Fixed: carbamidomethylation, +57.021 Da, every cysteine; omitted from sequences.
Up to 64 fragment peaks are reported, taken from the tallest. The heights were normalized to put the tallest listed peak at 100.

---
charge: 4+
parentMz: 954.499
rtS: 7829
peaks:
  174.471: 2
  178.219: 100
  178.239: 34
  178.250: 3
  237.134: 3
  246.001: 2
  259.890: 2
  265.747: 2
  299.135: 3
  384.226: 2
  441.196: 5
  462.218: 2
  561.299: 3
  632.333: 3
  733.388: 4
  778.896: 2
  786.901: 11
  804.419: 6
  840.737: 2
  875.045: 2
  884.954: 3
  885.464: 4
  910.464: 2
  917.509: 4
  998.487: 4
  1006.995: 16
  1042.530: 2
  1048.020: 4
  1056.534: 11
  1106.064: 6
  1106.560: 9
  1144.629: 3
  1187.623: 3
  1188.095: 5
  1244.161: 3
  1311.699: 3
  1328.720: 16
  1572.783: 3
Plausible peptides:
* VHTSNWIAEINHGLPVEDVVYLPSGGLIATAGGNSVK, probability 0.90
Modifications: none
Share of listed intensity explained: 43%
Cleavages seen: 13 of 36
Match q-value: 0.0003
Protein: Protein SLOW WALKER 1 (SWA1, O82266)
Species: Arabidopsis thaliana
Order not fixed by the main ion series: V1-H2, T3-L14, P15-V16, E17-D18, Y21-L22, P23-S24, G25-L27, G32-K37
Matched peaks:
561.299	y6
632.333	y7
733.388	y8
804.419	y9
917.509	y10
1144.629	y13
1328.720	y15
237.134	b2
1572.783	b14
786.901	b14^2+
884.954	b16^2+
1006.995	b18^2+
1056.534	b19^2+
1106.064	b20^2+
1244.161	b22^2+
1311.699	y15-NH3
998.487	b18-NH3^2+
1048.020	b19-NH3^2+
299.135	internal PSGG
441.196	internal PVED
885.464	b16^2+ 13C
1106.560	b20^2+ 13C

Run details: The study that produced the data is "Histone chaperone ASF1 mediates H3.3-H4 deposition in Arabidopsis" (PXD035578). Organism(s): Arabidopsis thaliana. Cleaved with trypsin. Ions fragmented via HCD.